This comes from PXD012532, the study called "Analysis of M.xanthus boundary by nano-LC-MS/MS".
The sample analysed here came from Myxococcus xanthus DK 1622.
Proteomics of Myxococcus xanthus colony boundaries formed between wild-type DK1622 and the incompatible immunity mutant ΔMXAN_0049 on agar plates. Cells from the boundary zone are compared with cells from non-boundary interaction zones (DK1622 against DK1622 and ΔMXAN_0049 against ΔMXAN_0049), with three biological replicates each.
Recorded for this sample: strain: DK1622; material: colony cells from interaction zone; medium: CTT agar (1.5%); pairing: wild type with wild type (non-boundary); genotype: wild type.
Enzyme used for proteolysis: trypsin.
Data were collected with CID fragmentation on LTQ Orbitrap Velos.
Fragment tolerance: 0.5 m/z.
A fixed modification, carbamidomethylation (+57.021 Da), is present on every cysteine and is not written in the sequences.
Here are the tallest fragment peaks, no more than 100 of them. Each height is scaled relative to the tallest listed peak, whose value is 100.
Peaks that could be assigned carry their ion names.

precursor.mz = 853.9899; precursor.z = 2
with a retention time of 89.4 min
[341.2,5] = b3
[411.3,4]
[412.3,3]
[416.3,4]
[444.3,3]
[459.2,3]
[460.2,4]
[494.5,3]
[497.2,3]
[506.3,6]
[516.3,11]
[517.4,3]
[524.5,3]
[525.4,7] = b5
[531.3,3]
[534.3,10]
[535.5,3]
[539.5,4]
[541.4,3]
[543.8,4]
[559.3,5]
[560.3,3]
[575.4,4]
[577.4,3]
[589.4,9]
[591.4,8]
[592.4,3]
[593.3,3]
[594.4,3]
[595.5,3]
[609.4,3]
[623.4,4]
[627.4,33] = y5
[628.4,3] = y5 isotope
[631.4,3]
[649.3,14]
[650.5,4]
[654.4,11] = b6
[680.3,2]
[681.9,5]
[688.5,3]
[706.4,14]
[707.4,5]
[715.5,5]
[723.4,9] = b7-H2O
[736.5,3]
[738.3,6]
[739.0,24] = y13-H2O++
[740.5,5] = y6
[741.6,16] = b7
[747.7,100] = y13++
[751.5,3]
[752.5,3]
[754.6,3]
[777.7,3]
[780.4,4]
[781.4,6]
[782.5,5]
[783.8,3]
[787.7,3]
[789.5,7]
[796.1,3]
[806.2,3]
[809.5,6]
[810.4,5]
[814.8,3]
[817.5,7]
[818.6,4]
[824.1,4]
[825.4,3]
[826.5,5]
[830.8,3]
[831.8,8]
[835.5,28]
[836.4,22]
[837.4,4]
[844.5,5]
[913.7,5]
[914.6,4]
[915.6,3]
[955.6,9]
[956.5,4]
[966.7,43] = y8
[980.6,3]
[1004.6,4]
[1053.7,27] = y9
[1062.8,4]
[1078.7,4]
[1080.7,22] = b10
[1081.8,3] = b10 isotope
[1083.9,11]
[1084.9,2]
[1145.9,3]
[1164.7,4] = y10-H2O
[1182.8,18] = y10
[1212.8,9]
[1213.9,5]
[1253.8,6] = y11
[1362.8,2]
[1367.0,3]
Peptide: VLQLAESPEIPLLER
How sure: 0.99
Mods: none
Calculated monoisotopic mass: 1705.9614 Da
Precursor error: +2.2 ppm
Explained intensity: 44%
Backbone bonds with an ion: 8 of 14
Protein: Polyphosphate kinase (ppk, Q1DG84)
Location: 47-61
Species: Myxococcus xanthus
Precursor neutral mass: 1705.965 Da